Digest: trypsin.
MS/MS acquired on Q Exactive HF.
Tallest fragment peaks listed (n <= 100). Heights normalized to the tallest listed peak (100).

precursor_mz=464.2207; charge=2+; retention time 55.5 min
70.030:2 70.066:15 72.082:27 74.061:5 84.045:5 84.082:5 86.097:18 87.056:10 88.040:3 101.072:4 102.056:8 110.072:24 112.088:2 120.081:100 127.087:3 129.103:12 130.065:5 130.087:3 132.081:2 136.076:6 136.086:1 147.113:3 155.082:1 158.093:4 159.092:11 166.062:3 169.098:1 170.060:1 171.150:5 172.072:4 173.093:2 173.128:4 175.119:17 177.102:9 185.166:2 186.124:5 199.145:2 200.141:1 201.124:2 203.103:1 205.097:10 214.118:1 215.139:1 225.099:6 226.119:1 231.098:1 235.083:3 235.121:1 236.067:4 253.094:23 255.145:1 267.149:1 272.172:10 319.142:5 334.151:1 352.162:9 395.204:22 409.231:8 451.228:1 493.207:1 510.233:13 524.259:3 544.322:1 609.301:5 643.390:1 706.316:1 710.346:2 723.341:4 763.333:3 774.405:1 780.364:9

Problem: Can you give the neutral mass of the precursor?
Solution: By the relation M = (m/z − 1.00728) × 2, M is 926.427 Da.

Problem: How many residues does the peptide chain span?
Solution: Its length is 8 residues.

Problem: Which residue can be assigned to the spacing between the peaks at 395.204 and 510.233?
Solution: The gap equals 115.029 and corresponds to aspartate (D), which has a residue mass of 115.027.

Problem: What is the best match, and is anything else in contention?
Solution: FGNVDGYR
Posterior probability: 99%

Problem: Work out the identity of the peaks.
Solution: 175.119 -> y1; 395.204 -> y3; 510.233 -> y4; 609.301 -> y5; 723.341 -> y6; 780.364 -> y7; 205.097 -> b2; 319.142 -> b3; 158.093 -> y1-NH3; 493.207 -> y4-NH3; 706.316 -> y6-NH3; 763.333 -> y7-NH3; 177.102 -> a2; 172.072 -> internal-GN; 186.124 -> internal-NV-CO; 214.118 -> internal-NV; 72.082 -> imm(V); 87.056 -> imm(N); 88.040 -> imm(D); 112.088 -> imm(R-NH3); 120.081 -> imm(F); 136.076 -> imm(Y)

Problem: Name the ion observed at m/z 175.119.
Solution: What appears at m/z 175.119 is y1, namely the last residue (R), charge 1+.

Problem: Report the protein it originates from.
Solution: Uncharacterized protein (LOC100780288, I1K5D4), residues 239 to 246 (other genes whose proteins hold it: 3).

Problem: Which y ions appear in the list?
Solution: y1, y3, y4, y5, y6 and y7.

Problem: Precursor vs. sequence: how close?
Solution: Taking 464.2196 as the calculated m/z, the error equals +2.4 ppm.